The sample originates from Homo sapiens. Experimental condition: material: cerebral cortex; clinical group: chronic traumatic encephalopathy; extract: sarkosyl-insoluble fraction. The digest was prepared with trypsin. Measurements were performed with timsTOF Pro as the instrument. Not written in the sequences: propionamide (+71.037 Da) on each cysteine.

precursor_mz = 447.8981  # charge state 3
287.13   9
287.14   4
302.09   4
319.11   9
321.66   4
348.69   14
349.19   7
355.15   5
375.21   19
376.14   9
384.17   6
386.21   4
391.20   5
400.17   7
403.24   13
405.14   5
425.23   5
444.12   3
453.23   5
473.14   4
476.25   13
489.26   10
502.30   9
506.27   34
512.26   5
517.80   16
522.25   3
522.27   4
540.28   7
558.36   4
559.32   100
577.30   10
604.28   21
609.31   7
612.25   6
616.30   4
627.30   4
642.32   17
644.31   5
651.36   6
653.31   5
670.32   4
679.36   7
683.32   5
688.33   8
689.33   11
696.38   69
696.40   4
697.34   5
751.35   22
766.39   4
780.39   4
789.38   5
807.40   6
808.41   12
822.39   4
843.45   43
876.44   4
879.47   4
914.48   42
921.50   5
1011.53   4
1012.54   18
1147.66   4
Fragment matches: y2-17 = 287.13 | y6^2 = 348.69 | y3-17 = 386.21 | y3 = 403.24 | internal PAFH = 453.23 | y4 = 502.30 | y9^2 = 506.27 | y5 = 559.32 | y6-17 = 679.36 | y6 = 696.38 | y7 = 843.45 | y8 = 914.48 | y9 = 1011.53
Leading candidate: GCVPAFHGVVER
Estimated probability: 0.99
Formula: C59H92N18O16S | Monoisotopic mass: 1340.6659 Da | Explained intensity: 49% | Backbone bonds with an ion: 7 of 11 | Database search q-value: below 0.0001 | Species: Homo sapiens | Observed mass: 1340.672 Da | Residues whose order the peaks leave open: G1-V3, V10-R12